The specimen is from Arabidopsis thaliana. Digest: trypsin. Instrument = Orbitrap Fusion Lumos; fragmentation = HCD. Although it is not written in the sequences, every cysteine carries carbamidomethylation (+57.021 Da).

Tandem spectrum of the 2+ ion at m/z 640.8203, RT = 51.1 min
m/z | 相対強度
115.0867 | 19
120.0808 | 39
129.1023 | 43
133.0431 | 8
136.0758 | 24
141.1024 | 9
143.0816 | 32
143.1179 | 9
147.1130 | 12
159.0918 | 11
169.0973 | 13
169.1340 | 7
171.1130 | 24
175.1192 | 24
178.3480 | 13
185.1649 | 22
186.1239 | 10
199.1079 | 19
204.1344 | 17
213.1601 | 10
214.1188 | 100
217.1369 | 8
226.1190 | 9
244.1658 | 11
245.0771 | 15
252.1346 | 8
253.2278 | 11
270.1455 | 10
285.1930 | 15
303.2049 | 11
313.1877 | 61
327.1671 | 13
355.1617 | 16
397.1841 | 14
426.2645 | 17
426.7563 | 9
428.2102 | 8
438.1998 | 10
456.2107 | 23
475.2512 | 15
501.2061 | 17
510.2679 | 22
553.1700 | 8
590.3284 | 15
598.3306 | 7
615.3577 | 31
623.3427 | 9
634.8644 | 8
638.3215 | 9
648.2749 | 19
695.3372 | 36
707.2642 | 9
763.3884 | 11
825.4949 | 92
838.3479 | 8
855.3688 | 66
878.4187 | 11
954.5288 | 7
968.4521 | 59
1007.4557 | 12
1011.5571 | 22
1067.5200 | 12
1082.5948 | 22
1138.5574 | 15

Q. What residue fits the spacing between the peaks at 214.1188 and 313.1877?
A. The gap is 99.0689, which matches valine (V), residue mass 99.0684.

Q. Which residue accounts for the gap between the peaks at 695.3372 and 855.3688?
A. Difference 160.0316, in line with cysteine (C) with carbamidomethylation (residue mass 160.0306).

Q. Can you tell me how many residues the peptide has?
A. Peptide length = 12 residues.

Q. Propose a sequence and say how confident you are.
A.
#1 [Carbamyl]-VAVICGYGDVGK	0.90

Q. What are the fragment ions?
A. a_1 = 115.0867; y_1-H2O = 129.1023; C(cam) immonium = 133.0431; Y immonium = 136.0758; b_1 = 143.0816; int. AV-CO = 143.1179; y_1 = 147.1130; int. AV = 171.1130; int. VI-CO = 185.1649; a_2 = 186.1239; y_2 = 204.1344; int. VI = 213.1601; b_2 = 214.1188; a_3 = 285.1930; y_3 = 303.2049; b_3 = 313.1877; y_5 = 475.2512; y_6 = 638.3215; y_7 = 695.3372; y_8-NH3 = 838.3479; y_8 = 855.3688; y_9 = 968.4521; y_10 = 1067.5200; y_11 = 1138.5574